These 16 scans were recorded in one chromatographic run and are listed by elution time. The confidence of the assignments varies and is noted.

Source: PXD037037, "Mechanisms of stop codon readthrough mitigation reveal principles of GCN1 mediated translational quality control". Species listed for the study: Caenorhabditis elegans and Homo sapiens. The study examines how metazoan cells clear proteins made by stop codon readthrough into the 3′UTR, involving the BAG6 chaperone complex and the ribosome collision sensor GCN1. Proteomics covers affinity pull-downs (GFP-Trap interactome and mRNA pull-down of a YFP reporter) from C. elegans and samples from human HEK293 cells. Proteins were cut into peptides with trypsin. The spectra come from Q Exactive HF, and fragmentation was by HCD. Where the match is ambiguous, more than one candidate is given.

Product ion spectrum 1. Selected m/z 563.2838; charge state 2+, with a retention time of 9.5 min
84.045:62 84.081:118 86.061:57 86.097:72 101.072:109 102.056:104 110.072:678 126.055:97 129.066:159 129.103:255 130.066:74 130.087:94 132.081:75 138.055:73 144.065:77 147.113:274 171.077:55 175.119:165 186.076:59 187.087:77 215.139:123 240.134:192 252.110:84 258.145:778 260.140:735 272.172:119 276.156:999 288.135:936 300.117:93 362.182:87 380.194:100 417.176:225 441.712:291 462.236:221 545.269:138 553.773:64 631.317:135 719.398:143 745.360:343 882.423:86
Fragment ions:
84.05: immonium E-H2O
86.10: immonium L/I
101.07: immonium Q
102.06: a1
110.07: immonium H
175.12: y1
215.14: a2
362.18: b3-H2O
380.19: b3
441.71: y7 2+
553.77: parent-H2O 2+
631.32: y5
745.36: y6
882.42: y7
Putative peptide: ELHNAQQER with an M+1 precursor (0.90)
Modifications: none
Residues whose order the peaks leave open: E1-L2, A5-E8

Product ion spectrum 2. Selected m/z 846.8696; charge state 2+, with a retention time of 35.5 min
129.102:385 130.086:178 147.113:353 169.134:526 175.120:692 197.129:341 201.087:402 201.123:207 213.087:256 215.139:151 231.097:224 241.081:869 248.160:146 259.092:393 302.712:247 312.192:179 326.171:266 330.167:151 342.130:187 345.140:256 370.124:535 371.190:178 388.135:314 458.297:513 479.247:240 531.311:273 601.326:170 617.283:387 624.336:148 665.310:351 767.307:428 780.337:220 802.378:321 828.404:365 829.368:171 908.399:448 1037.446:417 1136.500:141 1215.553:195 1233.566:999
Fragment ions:
129.10: y1-H2O
130.09: y1-NH3
147.11: y1
169.13: int. PV-CO
197.13: int. PV
201.09: int. EA
231.10: a2
241.08: b2-H2O
259.09: b2
326.17: int. PVE
345.14: int. GEGT
370.12: b3-H2O
388.14: b3
479.25: y5
617.28: y13 2+
665.31: y7
780.34: y8
908.40: y10
1037.45: y11
1136.50: y12
1215.55: y13-H2O
1233.57: y13
Putative peptide: EEEAPVEGADGEGTSSK with an M+1 precursor (0.99)
Modifications: none
Residues whose order the peaks leave open: G8-A9, G11-E12, G13-S16

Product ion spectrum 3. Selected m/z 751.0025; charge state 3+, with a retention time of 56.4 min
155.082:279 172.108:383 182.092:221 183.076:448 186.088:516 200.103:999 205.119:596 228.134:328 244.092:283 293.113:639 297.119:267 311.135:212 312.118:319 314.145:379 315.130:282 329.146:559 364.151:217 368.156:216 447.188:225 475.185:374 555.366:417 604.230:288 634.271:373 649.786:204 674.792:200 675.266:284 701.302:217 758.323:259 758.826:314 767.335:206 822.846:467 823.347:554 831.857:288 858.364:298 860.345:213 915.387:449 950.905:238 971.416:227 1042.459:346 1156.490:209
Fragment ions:
172.11: a2
182.09: b2-H2O
183.08: b2-NH3
186.09: int. AN
200.10: b2
205.12: y2
228.13: int. QV
244.09: int. DQ
293.11: int. EY
311.14: b3-H2O
312.12: b3-NH3
314.15: int. QAN
315.13: int. DQA
329.15: b3
364.15: int. AEY
475.19: b4-NH3
604.23: b5-NH3
674.79: b12 2+
675.27: b6-NH3
758.32: b14-H2O 2+
758.83: b14-NH3 2+
767.34: b14 2+
822.85: b15-H2O 2+
823.35: b15-NH3 2+
831.86: b15 2+
858.36: b16-H2O 2+
860.35: b8-H2O
915.39: b17-H2O 2+
950.91: b18-H2O 2+
Putative peptide: QAEYEAADARDQANEANAQVS (0.90)
Modifications: none
Residues whose order the peaks leave open: Q1-A2, Y4-Q12, A13-N14, A16-Q19, V20-S21

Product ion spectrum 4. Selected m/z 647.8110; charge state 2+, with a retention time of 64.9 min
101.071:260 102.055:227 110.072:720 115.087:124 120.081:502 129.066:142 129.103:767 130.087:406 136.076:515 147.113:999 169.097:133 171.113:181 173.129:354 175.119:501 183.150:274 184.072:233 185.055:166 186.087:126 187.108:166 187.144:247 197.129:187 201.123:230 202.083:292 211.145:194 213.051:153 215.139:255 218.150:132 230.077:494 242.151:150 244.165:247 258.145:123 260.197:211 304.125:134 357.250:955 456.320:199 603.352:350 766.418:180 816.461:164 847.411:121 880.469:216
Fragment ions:
101.07: immonium Q
129.10: y1-H2O
130.09: y1-NH3
136.08: immonium Y
147.11: y1
183.15: int. PI-CO
186.09: int. GQ
197.13: int. VP
202.08: a2
211.15: int. PI
213.05: b2-NH3
230.08: b2
260.20: y2
357.25: y3
456.32: y4
603.35: y5
766.42: y6
816.46: y7-CH4SO
880.47: y7
Putative peptide: NN[+0.9840]GQNYM[+15.9949]VPIK (0.80); alternatively N[+0.9840]NGQNYM[+15.9949]VPIK (0.20)
The fragments leave the site open.

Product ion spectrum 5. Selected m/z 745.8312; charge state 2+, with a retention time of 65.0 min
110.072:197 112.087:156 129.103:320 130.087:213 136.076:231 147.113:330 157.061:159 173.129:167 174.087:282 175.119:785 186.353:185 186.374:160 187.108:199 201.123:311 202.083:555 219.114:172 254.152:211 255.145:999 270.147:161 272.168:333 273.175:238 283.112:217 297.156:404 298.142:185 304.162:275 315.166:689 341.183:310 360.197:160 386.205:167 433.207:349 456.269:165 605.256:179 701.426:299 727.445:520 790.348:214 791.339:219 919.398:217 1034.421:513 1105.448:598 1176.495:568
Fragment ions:
112.09: immonium R-NH3
173.13: int. SL-CO
174.09: a2
175.12: y1
201.12: int. SL
202.08: b2
297.16: b3-H2O
298.14: b3-NH3
304.16: y2
315.17: b3
386.21: b4
433.21: y3
605.26: y5
791.34: y6
1034.42: y8
1105.45: y9
1176.50: y10
Putative peptide: NSLAANEWGN[+0.9840]EER (0.60); alternatively NSLAAN[+0.9840]EWGNEER (0.40)
The fragments leave the site open.

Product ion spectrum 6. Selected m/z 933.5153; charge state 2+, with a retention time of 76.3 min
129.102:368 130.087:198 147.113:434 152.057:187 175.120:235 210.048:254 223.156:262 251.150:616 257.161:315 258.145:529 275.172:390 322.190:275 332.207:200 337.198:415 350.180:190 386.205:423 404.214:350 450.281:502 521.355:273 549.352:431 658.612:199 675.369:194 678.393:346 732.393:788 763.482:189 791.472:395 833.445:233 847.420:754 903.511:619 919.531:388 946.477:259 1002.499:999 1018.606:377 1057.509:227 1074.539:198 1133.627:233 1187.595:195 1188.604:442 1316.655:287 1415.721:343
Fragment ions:
129.10: y1-H2O
130.09: y1-NH3
147.11: y1
223.16: int. HL-CO
251.15: int. HL
257.16: y2-H2O
258.15: y2-NH3
275.17: y2
322.19: int. AHL
337.20: b3
386.21: y3-H2O
404.21: y3
450.28: b4
521.36: a5
549.35: b5
675.37: y6
678.39: b6
732.39: y7
763.48: a7
791.47: b7
833.45: y15 2+
847.42: y8
919.53: b8
946.48: y9
1018.61: b9
1057.51: y10-NH3
1074.54: y10
1133.63: b10
1316.66: y12
1415.72: y13
Putative peptide: KAHLVEIQVN[+0.9840]GGTIEQK with an M+1 precursor (0.90)
Modifications: deamidation on N10
Residues whose order the peaks leave open: K1-A2, G12-I14

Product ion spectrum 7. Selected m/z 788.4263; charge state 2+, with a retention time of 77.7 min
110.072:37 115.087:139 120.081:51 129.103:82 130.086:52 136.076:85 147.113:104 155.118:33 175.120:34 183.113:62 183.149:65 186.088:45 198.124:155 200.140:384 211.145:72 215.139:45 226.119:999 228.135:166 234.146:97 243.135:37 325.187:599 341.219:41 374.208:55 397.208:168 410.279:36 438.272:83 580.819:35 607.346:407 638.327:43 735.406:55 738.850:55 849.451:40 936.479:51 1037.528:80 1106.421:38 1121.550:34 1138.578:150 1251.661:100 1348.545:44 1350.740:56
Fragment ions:
129.10: y1-H2O
130.09: y1-NH3
136.08: immonium Y
147.11: y1
183.15: int. PI-CO
198.12: a2
200.14: int. QV-CO
211.15: int. PI
215.14: int. IT
226.12: b2
228.14: int. QV
234.15: y2
325.19: b3
341.22: int. QVI
374.21: int. PIY
397.21: y3
410.28: a4
438.27: b4
607.35: y5
735.41: y7
849.45: y8
936.48: y9
1037.53: y10
1121.55: y11-NH3
1138.58: y11
1251.66: y12
1350.74: y13
Putative peptide: PQVITTSNGAPIYSK (0.99)
Modifications: none
Residues whose order the peaks leave open: P1-Q2, G9-A10, P11-I12

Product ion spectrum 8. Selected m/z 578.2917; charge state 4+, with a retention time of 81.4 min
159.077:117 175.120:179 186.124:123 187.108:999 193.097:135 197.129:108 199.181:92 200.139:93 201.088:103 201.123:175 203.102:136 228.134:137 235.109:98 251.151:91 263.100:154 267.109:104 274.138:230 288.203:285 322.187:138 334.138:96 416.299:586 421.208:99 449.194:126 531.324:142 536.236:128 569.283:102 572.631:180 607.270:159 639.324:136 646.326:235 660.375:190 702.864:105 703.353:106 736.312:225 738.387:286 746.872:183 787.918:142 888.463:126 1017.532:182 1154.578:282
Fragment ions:
200.14: y3-NH3 2+
201.09: int. AE
235.11: int. FD-CO
251.15: int. LH
263.10: int. FD
267.11: int. HE
274.14: b2
322.19: int. ALH
334.14: int. FDA
416.30: y3
421.21: b3
531.32: y4
536.24: b4
569.28: y9-NH3 2+
607.27: b5
646.33: y10 2+
660.38: y5
702.86: y11 2+
736.31: b6
738.39: y12 2+
787.92: y13 2+
888.46: y7
1017.53: y8
1154.58: y9
Putative peptide: SK[+58.0055]FDAEVALHHEEVEDLRK (0.75)

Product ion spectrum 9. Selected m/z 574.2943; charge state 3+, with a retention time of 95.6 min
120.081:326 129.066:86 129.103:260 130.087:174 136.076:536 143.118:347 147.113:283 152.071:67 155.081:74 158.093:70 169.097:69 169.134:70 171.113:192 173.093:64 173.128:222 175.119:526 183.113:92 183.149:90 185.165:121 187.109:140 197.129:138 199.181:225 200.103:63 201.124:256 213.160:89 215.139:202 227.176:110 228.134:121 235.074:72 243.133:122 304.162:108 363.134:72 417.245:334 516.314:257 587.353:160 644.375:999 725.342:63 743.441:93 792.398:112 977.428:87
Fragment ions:
158.09: y1-NH3
175.12: y1
199.18: a2
227.18: b2
228.13: int. VGA
304.16: y2
363.13: int. SM[+15.9949]Q
417.25: y3
516.31: y4
587.35: y5
644.38: y6
743.44: y7
977.43: b9
Putative peptide: IISM[+15.9949]QEGSDVGAVLER with an M+1 precursor (0.99)
Modifications: oxidation on M4
Residues whose order the peaks leave open: S3-D9

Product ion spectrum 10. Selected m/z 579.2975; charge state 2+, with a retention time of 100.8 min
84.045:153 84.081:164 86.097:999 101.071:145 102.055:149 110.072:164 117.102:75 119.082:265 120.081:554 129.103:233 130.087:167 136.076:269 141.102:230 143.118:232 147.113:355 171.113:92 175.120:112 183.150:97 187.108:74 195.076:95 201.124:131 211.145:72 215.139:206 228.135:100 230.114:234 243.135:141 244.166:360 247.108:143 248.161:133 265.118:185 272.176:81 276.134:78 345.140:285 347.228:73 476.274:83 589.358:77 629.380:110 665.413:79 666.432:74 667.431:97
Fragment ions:
84.05: immonium E-H2O
84.08: immonium K-NH3
86.10: immonium L/I
101.07: immonium Q
102.06: a1
120.08: immonium F
129.10: y1-H2O
130.09: y1-NH3
136.08: immonium Y
147.11: y1
201.12: int. VT
215.14: int. LE-CO
243.14: int. LE
248.16: y2
265.12: a2
276.13: int. FQ
347.23: y3
476.27: y4
589.36: y5
Putative peptide: EYFQLEVTK with an M+1 precursor (0.85)
Modifications: none
Residues whose order the peaks leave open: E1-Q4

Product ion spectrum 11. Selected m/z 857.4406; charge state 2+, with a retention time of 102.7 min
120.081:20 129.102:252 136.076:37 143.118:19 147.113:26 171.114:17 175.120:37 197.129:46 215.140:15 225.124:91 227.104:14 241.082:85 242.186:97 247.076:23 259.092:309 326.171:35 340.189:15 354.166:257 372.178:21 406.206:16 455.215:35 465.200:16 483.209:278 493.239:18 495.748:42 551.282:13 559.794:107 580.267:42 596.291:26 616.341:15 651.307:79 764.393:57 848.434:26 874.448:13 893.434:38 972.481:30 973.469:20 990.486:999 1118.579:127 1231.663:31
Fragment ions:
175.12: y1
215.14: a2
225.12: b2-H2O
227.10: int. PE
241.08: int. EE[-18.0106]
242.19: int. LK
340.19: int. PEI
354.17: b3-H2O
372.18: b3
406.21: y4
455.22: a4
465.20: b4-H2O
483.21: b4
493.24: y5
495.75: y10 2+
551.28: y11-NH3 2+
559.79: y11 2+
580.27: y6
596.29: b5
616.34: y12 2+
651.31: y7
764.39: y8
848.43: parent-H2O 2+
893.43: y9
972.48: y10-H2O
973.47: y10-NH3
990.49: y10
1118.58: y11
1231.66: y12
Putative peptide: EIEE[-18.0106]LKPEIASSGSSR (0.75); alternatively E[-18.0106]IEELKPEIASSGSSR (0.10); alternatively EIE[-18.0106]ELKPEIASSGSSR (0.05)
The fragments leave the site open.

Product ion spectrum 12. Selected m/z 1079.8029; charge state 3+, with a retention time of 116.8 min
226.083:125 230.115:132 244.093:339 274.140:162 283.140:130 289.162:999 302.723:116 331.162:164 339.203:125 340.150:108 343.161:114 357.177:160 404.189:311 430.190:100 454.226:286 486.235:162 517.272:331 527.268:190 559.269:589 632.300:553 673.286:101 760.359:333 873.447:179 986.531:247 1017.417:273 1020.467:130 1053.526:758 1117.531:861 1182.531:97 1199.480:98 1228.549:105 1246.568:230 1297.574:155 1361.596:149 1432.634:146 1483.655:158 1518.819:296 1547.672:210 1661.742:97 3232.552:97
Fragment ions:
226.08: int. NE-H2O
230.12: b3
244.09: int. NE
283.14: b4-H2O
289.16: y2
343.16: int. EVN
357.18: int. NEL
404.19: y3
430.19: b5
486.24: int. PM[+15.9949]LQ
517.27: y4
527.27: y9-CH4SO 2+
559.27: y9 2+
632.30: y5
760.36: y6
873.45: y7
1017.42: b10
1020.47: y8
1053.53: y9-CH4SO
1117.53: y9
1228.55: y10-H2O
1246.57: y10
1361.60: y11
1432.63: y12
1547.67: y13
Putative peptide: AASAEETNNESEVNELDADEPM[+15.9949]LQDLDNR with an M+2 precursor (0.95)
Modifications: oxidation on M22
Residues whose order the peaks leave open: A1-S3, A4-E5, E6-E10, S11-L16, N28-R29

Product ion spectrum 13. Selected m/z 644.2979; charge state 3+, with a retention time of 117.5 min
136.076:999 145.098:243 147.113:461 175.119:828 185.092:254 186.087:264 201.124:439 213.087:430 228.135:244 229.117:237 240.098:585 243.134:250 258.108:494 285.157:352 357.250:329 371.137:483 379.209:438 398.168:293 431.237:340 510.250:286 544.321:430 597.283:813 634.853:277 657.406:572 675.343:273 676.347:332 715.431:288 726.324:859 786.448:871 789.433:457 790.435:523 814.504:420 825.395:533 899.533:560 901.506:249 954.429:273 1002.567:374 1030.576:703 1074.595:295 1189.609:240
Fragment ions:
136.08: immonium Y
175.12: y1
379.21: y3
510.25: y4
597.28: y5
726.32: y6
825.40: y7
954.43: y8
Putative peptide: GDLNTPGGTYEVESMGFR with an M+1 precursor (0.90)
Modifications: none
Residues whose order the peaks leave open: G1-Y10, G16-F17

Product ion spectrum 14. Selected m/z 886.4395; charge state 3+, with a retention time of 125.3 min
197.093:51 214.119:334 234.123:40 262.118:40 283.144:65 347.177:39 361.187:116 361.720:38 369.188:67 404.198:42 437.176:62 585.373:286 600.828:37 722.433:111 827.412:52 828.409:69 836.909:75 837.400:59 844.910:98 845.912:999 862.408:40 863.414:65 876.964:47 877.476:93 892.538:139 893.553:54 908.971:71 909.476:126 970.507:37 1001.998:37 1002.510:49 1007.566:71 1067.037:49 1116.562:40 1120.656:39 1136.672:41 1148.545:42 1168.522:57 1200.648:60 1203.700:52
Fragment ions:
197.09: b2-NH3
214.12: b2
361.19: b3
361.72: y6 2+
437.18: int. PSHD
585.37: y5
722.43: y6
892.54: y8
908.97: y16 2+
909.48: y16 2+ isotope
1002.00: y18 2+
1007.57: y9
1120.66: y10
Putative peptide: VNFYEGEPSHDIM[+15.9949]IDGIHPTIVR with an M+2 precursor (0.80); alternatively VNFYEGEP[+15.9949]SHDIMIDGIHPTIVR with an M+2 precursor (0.05)
The fragments leave the site open.

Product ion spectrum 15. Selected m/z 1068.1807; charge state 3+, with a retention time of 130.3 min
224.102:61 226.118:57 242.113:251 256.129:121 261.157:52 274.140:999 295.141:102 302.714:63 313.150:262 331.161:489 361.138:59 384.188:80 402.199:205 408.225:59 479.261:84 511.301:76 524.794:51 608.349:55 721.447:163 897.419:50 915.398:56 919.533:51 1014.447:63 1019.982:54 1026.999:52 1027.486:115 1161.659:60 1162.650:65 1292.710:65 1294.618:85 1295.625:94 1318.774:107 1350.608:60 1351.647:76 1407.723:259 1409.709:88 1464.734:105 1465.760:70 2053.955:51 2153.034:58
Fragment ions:
224.10: int. PSG-H2O
226.12: int. AGP
242.11: int. PSG
256.13: y3-H2O
274.14: y3
313.15: y4-H2O
331.16: y4
361.14: int. TSGD
384.19: y5-H2O
402.20: y5
511.30: b5
608.35: b6
721.45: b7
919.53: b9
1027.00: b20 2+
1161.66: b11
1292.71: b12
1350.61: b27 2+
1407.72: b13
1464.73: b14
Putative peptide: LPSGRPLPTLEMDGPM[+15.9949]GTGEVSTTSGDVAGPSA with an M+2 precursor (0.80); alternatively LPSGRPLPTLEMDGP[+15.9949]MGTGEVSTTSGDVAGPSA with an M+2 precursor (0.10)
The fragments leave the site open.

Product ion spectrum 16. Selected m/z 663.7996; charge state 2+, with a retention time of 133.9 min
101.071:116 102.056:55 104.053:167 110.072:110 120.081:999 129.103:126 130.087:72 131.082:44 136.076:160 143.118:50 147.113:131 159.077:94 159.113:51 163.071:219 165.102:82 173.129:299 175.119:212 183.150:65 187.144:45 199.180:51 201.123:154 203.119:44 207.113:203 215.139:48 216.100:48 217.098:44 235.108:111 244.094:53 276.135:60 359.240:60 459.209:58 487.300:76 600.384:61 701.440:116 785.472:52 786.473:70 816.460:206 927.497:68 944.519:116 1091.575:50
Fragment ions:
102.06: immonium E
104.05: immonium M
120.08: immonium F
131.08: int. AS-CO
159.08: int. AS
163.07: y2
173.13: a2
201.12: b2
216.10: y3-H2O
244.09: int. EN
459.21: b4
Putative peptide: TVEEIENFMASG (0.65)